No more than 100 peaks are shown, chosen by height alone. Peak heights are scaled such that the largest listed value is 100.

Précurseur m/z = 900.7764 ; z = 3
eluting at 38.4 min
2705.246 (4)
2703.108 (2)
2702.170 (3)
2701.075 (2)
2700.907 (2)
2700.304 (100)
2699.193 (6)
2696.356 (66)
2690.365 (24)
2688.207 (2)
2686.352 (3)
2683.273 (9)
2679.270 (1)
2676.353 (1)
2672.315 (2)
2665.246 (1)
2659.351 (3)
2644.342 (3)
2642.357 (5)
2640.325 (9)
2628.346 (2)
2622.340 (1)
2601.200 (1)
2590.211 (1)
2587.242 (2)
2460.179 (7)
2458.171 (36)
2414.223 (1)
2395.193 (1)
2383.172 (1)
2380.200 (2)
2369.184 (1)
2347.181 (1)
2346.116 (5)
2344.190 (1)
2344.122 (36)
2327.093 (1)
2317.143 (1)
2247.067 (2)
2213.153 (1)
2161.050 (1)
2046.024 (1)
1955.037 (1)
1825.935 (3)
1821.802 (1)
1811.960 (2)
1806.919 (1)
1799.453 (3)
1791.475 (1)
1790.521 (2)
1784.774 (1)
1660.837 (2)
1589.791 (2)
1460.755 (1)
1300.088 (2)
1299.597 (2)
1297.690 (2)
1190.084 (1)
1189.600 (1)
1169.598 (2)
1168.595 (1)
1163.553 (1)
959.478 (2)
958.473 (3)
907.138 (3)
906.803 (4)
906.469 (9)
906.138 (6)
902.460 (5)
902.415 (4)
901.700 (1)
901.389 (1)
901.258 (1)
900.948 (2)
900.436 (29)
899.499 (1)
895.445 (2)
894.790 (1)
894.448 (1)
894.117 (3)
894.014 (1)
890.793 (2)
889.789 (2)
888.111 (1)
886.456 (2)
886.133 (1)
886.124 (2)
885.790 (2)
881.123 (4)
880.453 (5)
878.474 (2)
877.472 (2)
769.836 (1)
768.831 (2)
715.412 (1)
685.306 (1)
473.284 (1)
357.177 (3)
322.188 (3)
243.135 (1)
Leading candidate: LENPSNQQEAEYKQYYELGLQR 99%
Modified residues: none
Theoretical neutral mass: 2699.2827 Da
Intensity explained: 38%
Backbone bonds with an ion: 11 of 21
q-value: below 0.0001
Precursor neutral mass: 2699.307 Da
Order not fixed by the main ion series: L1-E2, S5-Q8, Q14-Y16, E17-L18, G19-R22
Assignments:
y4	473.284
y6	715.412
y9	1169.598
y10	1297.690
y11	1460.755
y12	1589.791
y13	1660.837
y14++	895.445
y18	2247.067
y19	2344.122
y20	2458.171
b2	243.135
b3	357.177
y19-NH3	2327.093
y19-H2O++	1163.553
p	2700.304

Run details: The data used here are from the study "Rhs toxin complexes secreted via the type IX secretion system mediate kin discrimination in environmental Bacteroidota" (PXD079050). organism=Chryseobacterium nematophagum. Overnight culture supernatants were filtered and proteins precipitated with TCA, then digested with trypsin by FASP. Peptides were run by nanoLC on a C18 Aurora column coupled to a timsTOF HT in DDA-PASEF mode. The sample: material: culture supernatant (secreted proteins); time: overnight culture; extract: TCA precipitation. For digestion, trypsin was used. Tandem mass spectra were obtained on timsTOF HT.